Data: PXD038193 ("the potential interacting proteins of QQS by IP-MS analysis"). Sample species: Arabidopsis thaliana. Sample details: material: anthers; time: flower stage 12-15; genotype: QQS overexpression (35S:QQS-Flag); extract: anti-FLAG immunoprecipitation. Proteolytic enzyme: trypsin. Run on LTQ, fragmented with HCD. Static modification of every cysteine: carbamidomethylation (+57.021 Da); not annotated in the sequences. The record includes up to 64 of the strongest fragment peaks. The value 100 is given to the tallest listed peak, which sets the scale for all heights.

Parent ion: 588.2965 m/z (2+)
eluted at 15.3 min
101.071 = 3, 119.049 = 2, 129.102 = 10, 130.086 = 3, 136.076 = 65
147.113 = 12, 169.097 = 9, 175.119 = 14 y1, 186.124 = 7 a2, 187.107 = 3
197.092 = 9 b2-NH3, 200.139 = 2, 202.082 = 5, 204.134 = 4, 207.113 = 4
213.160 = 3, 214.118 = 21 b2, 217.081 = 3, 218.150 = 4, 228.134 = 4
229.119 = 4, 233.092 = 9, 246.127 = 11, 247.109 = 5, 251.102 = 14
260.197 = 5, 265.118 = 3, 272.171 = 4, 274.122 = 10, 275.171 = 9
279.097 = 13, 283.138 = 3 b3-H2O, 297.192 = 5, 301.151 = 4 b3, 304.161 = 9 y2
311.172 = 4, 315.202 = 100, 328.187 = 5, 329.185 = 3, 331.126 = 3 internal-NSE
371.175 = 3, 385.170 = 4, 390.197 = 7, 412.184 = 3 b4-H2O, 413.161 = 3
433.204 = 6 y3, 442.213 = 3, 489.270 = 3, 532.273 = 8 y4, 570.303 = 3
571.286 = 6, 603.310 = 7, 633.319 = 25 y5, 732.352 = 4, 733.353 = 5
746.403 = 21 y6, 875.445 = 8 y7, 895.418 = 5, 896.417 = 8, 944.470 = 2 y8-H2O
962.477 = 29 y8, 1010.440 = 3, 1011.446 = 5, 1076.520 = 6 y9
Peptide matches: {"VNSELTVEER": "99%"}
PTMs: none
Calculated monoisotopic mass: 1174.5830 Da
Intensity explained: 30%
Bonds covered: 9 of 9
Observed mass: 1174.578 Da
Order not shown by the fragments: none